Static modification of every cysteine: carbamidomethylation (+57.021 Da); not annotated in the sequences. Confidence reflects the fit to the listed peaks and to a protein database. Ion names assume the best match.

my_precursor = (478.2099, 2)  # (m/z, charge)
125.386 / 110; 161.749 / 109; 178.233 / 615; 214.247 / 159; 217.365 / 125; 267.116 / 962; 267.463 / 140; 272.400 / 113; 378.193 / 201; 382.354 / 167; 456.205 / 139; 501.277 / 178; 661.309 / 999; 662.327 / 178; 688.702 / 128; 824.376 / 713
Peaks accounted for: 501.277 [y4]; 661.309 [y5]; 824.376 [y6]; 267.116 [a2]
What it could be:
- MYCTQPR 95%
Modifications: only the fixed ones; Molecular formula: C39H62N12O12S2; Calculated mass: 954.4052 Da; Backbone bonds with an ion: 3 of 6; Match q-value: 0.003; Protein: RNA helicase (LOC113493794, A0A7E5VHD5); Taxon: Trichoplusia ni; Measured neutral mass: 954.405 Da

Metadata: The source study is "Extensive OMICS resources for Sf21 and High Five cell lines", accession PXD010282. The study covers Spodoptera frugiperda and Trichoplusia ni. Proteolysis: trypsin. Where isotope peaks gave a fragment's charge, it was converted to its singly charged m/z.